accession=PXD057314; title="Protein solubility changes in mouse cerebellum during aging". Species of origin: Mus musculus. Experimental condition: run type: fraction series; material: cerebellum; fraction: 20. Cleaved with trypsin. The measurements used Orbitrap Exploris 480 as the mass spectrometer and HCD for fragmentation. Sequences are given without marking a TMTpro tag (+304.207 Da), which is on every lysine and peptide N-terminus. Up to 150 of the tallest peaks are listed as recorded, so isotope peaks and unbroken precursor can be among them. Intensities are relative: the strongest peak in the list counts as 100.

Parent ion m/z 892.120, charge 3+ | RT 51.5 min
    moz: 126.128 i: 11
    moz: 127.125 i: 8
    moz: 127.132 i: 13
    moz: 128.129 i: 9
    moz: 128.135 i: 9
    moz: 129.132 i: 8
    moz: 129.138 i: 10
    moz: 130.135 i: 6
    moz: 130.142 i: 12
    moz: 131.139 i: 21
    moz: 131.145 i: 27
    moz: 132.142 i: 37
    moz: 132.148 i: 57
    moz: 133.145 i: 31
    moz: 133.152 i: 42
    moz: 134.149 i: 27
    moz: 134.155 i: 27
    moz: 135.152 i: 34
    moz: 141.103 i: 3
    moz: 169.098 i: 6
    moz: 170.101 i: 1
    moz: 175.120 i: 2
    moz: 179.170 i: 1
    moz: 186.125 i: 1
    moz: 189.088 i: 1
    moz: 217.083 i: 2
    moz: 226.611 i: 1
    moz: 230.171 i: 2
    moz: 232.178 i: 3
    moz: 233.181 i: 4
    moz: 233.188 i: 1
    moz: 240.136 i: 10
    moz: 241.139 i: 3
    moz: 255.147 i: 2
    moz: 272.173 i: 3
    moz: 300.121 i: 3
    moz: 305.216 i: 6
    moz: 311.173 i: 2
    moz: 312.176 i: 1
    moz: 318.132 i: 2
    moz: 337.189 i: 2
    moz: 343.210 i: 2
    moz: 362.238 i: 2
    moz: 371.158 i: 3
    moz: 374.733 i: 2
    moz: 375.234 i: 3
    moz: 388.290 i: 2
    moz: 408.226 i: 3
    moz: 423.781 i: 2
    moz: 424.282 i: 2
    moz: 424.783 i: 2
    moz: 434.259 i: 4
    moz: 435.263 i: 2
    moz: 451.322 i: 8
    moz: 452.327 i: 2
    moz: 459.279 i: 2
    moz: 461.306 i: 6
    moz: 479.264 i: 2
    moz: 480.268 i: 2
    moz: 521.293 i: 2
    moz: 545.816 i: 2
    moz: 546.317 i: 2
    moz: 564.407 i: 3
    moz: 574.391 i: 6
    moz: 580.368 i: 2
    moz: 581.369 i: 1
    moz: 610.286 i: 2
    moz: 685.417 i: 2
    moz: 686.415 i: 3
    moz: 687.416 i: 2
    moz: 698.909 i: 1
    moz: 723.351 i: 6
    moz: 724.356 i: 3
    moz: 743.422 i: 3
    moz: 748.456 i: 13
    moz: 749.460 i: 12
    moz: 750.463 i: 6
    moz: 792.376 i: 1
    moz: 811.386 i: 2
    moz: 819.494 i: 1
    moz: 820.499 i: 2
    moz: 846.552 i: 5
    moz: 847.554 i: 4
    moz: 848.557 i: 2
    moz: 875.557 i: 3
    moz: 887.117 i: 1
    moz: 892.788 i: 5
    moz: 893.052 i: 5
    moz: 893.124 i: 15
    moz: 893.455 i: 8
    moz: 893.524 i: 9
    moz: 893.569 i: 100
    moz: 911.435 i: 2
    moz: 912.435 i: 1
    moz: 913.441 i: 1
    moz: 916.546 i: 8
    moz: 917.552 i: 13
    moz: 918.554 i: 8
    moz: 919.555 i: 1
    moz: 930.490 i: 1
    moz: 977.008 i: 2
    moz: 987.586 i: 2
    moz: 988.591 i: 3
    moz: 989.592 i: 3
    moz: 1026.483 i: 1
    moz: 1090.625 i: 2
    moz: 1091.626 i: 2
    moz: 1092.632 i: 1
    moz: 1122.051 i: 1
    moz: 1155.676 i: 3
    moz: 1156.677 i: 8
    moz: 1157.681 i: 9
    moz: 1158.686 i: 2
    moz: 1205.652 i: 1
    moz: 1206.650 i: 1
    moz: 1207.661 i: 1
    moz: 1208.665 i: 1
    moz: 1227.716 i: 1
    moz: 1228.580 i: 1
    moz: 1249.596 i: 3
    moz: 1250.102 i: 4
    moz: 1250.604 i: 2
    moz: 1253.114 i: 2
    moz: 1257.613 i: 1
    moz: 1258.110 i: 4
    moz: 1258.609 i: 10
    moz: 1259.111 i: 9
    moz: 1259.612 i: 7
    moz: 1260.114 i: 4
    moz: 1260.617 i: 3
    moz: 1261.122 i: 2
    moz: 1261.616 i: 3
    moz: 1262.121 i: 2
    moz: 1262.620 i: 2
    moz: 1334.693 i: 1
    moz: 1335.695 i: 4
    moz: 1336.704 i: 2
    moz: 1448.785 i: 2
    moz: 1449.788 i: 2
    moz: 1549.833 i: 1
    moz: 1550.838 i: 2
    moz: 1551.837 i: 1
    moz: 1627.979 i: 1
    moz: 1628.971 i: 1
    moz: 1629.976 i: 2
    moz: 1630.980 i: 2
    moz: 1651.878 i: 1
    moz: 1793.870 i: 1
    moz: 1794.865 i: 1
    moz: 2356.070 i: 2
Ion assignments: {"175.120": "y(1)", "272.173": "y(2)", "343.210": "y(3)", "846.552": "y(5)", "423.781": "y(5)(2+)", "1090.625": "y(7)", "545.816": "y(7)(2+)", "1205.652": "y(8)", "1334.693": "y(9)", "434.259": "b(1)", "521.293": "b(2)", "723.351": "b(4)", "911.435": "b(6)", "255.147": "y(2)-17", "792.376": "b(5)-18", "305.216": "whole tag", "126.128": "reporter", "127.125": "reporter", "127.132": "reporter", "128.129": "reporter", "128.135": "reporter", "129.132": "reporter", "129.138": "reporter", "130.135": "reporter", "130.142": "reporter", "131.139": "reporter", "131.145": "reporter", "132.142": "reporter", "132.148": "reporter", "133.145": "reporter", "133.152": "reporter", "134.149": "reporter", "134.155": "reporter", "135.152": "reporter", "435.263": "b(1) iso1", "546.317": "y(7)(2+) iso1", "724.356": "b(4) iso1", "847.554": "y(5) iso1", "848.557": "y(5) iso2", "912.435": "b(6) iso1", "913.441": "b(6) iso2", "1091.626": "y(7) iso1", "1092.632": "y(7) iso2", "1206.650": "y(8) iso1", "1207.661": "y(8) iso2", "1208.665": "y(8) iso3"}
Rank 1: ESSDSTNTTIEDEDAKAPR, probability 90%
Mods: only the fixed ones | Intensity explained: 50% | Bonds covered: 11 of 18 | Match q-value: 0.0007 | Residues whose order the peaks leave open: S3-D4, S5-T6, N7-I10, E13-D14, A15-K16